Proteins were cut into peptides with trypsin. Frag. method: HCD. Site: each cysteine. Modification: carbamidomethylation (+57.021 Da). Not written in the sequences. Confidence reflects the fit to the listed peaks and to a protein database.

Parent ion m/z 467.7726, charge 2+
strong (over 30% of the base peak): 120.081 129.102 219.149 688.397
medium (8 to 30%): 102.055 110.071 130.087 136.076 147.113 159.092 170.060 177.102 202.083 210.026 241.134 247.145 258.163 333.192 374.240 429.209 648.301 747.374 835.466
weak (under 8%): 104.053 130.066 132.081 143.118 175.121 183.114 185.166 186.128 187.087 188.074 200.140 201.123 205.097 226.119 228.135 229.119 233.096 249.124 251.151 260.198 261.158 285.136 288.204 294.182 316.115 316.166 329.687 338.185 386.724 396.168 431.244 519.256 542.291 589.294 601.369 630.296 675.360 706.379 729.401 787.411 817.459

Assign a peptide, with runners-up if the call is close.
1. VFSNINIK 0.99

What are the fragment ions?
y1 = 147.113, y2 = 260.198, y3 = 374.240, y5 = 601.369, y6 = 688.397, y7 = 835.466, b2 = 247.145, y1-H2O = 129.102, y1-NH3 = 130.087, y7-H2O = 817.459, b3-H2O = 316.166, a2 = 219.149, NI-CO internal = 200.140, SN internal = 202.083, NI internal = 228.135, SNIN internal = 429.209, imm. F = 120.081

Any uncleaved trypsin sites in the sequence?
Zero missed sites.

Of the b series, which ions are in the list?
b2.